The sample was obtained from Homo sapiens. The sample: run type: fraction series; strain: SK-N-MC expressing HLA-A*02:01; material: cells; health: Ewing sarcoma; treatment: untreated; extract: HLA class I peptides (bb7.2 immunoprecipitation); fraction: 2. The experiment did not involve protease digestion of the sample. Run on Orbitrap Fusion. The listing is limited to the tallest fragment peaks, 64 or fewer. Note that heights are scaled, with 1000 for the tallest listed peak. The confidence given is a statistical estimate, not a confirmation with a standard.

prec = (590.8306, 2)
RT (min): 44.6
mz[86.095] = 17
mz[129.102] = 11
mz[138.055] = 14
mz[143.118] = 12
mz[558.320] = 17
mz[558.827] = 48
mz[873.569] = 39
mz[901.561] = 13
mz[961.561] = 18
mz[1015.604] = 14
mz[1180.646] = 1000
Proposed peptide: GLIRKYGLNM[+15.9949] (prob. 0.60)
Peak annotations: 86.095 -> imm. L/I; 143.118 -> a2; 558.827 -> precursor-CH4SO^2; 873.569 -> a8; 901.561 -> b8; 1015.604 -> b9; 1180.646 -> precursor